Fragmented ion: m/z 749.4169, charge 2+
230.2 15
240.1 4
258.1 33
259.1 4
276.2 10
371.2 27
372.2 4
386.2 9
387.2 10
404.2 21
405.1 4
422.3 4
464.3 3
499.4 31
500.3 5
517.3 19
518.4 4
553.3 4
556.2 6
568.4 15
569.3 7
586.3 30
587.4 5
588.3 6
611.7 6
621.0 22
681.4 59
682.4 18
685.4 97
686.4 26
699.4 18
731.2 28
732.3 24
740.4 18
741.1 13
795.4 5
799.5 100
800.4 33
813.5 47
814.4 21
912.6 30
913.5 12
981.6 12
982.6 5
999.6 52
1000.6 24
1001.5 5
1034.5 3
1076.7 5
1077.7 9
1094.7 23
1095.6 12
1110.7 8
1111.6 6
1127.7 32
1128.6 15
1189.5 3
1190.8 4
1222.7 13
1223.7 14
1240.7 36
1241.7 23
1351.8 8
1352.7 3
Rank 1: [Carbamidomethyl]-SILQSLNPALQEK
Match probability: 70%
Next best: none
Peak identities: a2 = 230.2, b2-H2O = 240.1, b2 = 258.1, y2 = 276.2, b3 = 371.2, b3 iso1 = 372.2, y3-H2O = 386.2, y3-NH3 = 387.2, y3 = 404.2, y3 iso1 = 405.1, b4 = 499.4, y4 = 517.3, y4 iso1 = 518.4, b5-H2O = 568.4, b5 = 586.3, b5 iso1 = 587.4, y5 = 588.3, y11^2 = 621.0, b6-H2O = 681.4, y6 = 685.4, y6 iso1 = 686.4, b6 = 699.4, precursor-H2O^2 = 740.4, b7-H2O = 795.4, y7 = 799.5, y7 iso1 = 800.4, b7 = 813.5, b7 iso1 = 814.4, y8 = 912.6, y8 iso1 = 913.5, b9 = 981.6, y9 = 999.6, y9 iso1 = 1000.6, b10-H2O = 1076.7, b10-NH3 = 1077.7, b10 = 1094.7, b10 iso1 = 1095.6, y10-NH3 = 1110.7, y10-NH3 iso1 = 1111.6, y10 = 1127.7, y10 iso1 = 1128.6, b11 = 1222.7, y11-NH3 = 1223.7, y11 = 1240.7, y11 iso1 = 1241.7, b12 = 1351.8, b12 iso1 = 1352.7

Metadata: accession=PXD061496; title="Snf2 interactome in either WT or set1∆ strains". Organism(s): Saccharomyces cerevisiae. The sample: material: Snf2-GFP affinity purification; extract: GFP nanobody pull-down, in-gel trypsin digest. Proteins were proteolysed with trypsin. MS/MS acquired on Orbitrap Fusion. Fragment m/z values are accurate only to about 0.5.